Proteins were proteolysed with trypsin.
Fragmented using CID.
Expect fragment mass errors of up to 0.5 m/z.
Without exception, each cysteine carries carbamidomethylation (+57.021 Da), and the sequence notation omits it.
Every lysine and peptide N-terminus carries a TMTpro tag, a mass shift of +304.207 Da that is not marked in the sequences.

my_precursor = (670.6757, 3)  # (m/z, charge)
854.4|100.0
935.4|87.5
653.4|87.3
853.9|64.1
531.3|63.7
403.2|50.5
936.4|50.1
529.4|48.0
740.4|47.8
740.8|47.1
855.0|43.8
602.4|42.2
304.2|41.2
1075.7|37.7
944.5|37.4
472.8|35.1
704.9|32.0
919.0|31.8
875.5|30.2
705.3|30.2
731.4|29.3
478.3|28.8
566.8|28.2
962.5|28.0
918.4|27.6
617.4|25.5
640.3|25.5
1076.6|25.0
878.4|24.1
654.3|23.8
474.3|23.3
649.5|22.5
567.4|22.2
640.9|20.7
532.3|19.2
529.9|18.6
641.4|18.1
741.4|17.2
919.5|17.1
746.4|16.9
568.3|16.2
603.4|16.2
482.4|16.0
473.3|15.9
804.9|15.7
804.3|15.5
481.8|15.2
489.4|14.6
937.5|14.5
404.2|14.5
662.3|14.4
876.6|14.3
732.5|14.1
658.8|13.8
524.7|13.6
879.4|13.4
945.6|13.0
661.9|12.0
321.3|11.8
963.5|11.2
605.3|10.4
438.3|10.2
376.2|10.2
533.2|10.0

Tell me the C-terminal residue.
Arginine, R.

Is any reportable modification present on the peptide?
The answer is yes: oxidation on M9.

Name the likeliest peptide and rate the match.
1. ALQEESLGM[Oxidation]EAQVER: 0.99

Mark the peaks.
304.2  y2+
403.2  y3+
531.3  y4+
602.4  y5+
731.4  y6+
878.4  y7+
935.4  y8+
524.7  y9++
376.2  b1+
489.4  b2+
617.4  b3+
746.4  b4+
875.5  b5+
962.5  b6+
1075.7  b7+
566.8  b8++
640.3  b9++
704.9  b10++
740.4  b11++
804.9  b12++
853.9  b13++
944.5  b6-H2O+
529.4  b7-H2O++
918.4  b14++ or y8-NH3+
404.2  y3+ M+1
532.3  y4+ M+1
603.4  y5+ M+1
732.5  y6+ M+1
876.6  b5+ M+1
879.4  y7+ M+1
936.4  y8+ M+1
945.6  b6-H2O+ M+1
963.5  b6+ M+1
1076.6  b7+ M+1

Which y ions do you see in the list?
y2, y3, y4, y5, y6, y7, y8 and y9.

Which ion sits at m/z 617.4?
Peak m/z 617.4 -> b3+: the first 3 residues (ALQ), charge 1+.